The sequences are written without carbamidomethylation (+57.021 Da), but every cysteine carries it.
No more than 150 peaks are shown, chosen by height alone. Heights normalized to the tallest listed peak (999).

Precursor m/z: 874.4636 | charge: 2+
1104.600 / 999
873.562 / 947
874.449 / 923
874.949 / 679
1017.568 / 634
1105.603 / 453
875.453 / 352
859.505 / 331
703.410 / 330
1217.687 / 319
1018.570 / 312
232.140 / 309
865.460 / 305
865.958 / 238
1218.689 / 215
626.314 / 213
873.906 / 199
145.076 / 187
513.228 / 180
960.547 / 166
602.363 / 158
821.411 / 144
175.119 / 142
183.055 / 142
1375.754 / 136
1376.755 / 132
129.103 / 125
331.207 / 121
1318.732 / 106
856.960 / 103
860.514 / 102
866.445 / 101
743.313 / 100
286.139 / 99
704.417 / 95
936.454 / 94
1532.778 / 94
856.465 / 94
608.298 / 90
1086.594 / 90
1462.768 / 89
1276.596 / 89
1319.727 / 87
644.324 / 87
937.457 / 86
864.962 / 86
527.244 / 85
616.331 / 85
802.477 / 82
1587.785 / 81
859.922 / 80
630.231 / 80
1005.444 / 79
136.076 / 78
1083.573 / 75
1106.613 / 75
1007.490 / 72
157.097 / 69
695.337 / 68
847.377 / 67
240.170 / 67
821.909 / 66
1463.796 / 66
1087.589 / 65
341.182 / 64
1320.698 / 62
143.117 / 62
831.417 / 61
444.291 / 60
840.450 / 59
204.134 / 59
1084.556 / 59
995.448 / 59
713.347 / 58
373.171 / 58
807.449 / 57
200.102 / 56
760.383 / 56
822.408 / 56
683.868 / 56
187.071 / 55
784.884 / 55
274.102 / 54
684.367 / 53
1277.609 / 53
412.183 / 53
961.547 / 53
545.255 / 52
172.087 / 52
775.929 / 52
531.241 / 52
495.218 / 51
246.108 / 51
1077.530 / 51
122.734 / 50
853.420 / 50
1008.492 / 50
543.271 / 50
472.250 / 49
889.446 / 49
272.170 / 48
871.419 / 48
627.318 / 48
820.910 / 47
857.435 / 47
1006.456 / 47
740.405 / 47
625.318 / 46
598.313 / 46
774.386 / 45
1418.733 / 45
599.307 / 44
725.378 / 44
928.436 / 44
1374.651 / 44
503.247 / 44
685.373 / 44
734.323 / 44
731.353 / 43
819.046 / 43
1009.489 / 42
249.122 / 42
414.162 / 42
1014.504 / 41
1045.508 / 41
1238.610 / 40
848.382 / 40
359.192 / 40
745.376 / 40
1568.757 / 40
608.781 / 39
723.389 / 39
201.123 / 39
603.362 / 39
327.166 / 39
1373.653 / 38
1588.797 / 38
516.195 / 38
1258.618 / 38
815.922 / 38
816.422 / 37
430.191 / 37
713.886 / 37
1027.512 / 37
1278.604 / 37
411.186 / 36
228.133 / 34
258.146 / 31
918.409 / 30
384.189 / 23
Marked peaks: y1 +R 175.119 | y2 +G 232.140 | y3 +V 331.207 | y4 +L 444.291 | y6 +GT 602.363 | y7 +T 703.410 | y8 +V 802.477 | y9 +G 859.505 | y10 +T 960.547 | y11 +G 1017.568 | y12 +S 1104.600 | y13 +L 1217.687 | y14 +T 1318.732 | y15 +G 1375.754 | b2 +VG 157.097 | b3 +Q(deam) 286.139 | b4 +S 373.171 | b5 +G 430.191 | b6 +T 531.241 | b7 +L 644.324 | b8 +S 731.353 | b12 1045.508 | y12-H2O 1086.594 | y16-NH3^2 723.389 | y18-H2O^2 815.922 | b5-H2O 412.183 | b6-H2O 513.228 | b7-H2O 626.314 | b8-H2O 713.347 | b10-H2O 871.419 | b11-H2O 928.436 | b12-H2O 1027.512 | a2 129.103 | a3 258.146 | a6 503.247 | a7 616.331 | parent-H2O^2 865.460 | int(GQ(deam)) 187.071 | int(LS) 201.123 | int(SGT) 246.108 | int(GQ(deam)S) 274.102 | int(SGTL) 359.192 | y6 iso1 603.362 | b7-H2O iso1 627.318 | y7 iso1 704.417 | y18-H2O^2 iso1 816.422 | y9 iso1 860.514 | parent-H2O^2 iso1 865.958 | y10 iso1 961.547 | y11 iso1 1018.570 | y12-H2O iso1 1087.589 | y12 iso1 1105.603 | y12 iso2 1106.613 | y13 iso1 1218.689 | y14 iso1 1319.727 | y15 iso1 1376.755
Likeliest peptide: VGQ(deam)SGTLSGTGVTGTLVGR (very strong)
Calculated monoisotopic mass: 1746.9112 Da
Precursor error: +0.8 ppm
Observed mass: 1746.913 Da
Stretches of unproven order: V1-G2, G14-T15

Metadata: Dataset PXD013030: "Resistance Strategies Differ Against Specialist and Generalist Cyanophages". Sample conditions: organism: Synechococcus; treatment: uninfected. Proteins were cut into peptides with trypsin. Precursors were fragmented using HCD; instrument: Q Exactive.